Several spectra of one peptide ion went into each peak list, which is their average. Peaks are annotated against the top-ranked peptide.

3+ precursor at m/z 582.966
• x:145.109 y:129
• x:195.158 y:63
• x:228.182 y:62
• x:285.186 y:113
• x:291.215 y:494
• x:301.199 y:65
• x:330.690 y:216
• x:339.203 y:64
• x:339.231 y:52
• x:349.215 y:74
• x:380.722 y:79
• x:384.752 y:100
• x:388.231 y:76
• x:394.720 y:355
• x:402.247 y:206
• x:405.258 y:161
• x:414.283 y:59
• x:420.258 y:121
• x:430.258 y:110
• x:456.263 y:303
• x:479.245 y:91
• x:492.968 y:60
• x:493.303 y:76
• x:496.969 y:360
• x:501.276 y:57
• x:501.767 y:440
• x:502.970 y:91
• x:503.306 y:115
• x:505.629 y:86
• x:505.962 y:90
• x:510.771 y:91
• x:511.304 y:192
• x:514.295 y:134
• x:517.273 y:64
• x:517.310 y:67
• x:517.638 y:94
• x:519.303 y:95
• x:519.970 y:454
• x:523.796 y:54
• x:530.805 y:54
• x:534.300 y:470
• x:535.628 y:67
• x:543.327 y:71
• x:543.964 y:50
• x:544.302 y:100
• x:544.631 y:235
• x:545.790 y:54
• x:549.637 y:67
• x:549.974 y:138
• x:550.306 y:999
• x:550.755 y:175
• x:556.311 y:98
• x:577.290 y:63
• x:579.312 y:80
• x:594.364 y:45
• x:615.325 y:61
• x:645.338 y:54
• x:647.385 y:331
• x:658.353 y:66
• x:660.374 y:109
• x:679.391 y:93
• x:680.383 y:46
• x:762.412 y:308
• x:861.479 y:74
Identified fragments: 291.215 [y1 +K(itraq4)], 420.258 [y2 +E], 534.300 [y3 +N], 647.385 [y4 +I], 762.412 [y5 +D], 861.479 [y6 +V], 550.755 [b6++], 402.247 [y2-H2O], 517.273 [y3-NH3], 660.374 [b3-H3PO4], 330.690 [b3-H3PO4++], 394.720 [b4-H3PO4++], 501.767 [b6-H3PO4++], 615.325 [b8-H3PO4++], 550.306 [p-H3PO4+++], 577.290 [p-NH3+++], 145.109 [tag ion]
Potential peptides:
#1 (itraq4)-K(itraq4)C(cam)T(ph)QVDINEK(itraq4): firm, 99%
Bond coverage: 6 of 9

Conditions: Sampled organism(s): Plasmodium falciparum. Fragmented using HCD.